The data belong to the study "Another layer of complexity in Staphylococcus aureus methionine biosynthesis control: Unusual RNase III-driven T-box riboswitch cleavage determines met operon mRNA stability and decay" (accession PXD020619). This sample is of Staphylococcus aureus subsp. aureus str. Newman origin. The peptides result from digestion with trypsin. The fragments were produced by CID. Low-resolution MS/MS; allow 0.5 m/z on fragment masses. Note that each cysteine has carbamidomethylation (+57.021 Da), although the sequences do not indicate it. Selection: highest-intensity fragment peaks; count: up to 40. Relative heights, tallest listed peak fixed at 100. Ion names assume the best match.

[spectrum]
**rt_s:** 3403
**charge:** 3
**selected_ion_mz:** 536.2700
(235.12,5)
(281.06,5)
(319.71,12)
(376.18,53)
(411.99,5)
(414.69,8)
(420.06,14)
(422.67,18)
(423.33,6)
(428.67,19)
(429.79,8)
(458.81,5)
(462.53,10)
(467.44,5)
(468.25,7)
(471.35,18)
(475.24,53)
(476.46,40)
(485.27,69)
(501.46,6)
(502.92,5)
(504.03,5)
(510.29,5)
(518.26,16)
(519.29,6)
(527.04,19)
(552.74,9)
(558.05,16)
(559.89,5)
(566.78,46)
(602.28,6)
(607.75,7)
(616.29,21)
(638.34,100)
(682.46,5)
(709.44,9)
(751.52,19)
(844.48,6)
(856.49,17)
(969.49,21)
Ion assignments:
y3 +SNR	376.18
y4 +V	475.24
y5 +Y	638.34
y5²⁺	319.71
y6 +L	751.52
b6	709.44
b7 +F	856.49
b7²⁺	428.67
b8 +L	969.49
b8²⁺	485.27
b9²⁺ +Y	566.78
b10²⁺ +V	616.29
b9-H2O²⁺	558.05
Top candidate: LSHDQQFLYVSNR
P(correct): 0.90
Chemical formula: C71H107N21O22 | Precursor mass error: -1.1 ppm | Explained intensity: 64% | Protein's organism: Staphylococcus aureus | Residues the ladder does not order: L1-Q6, S11-R13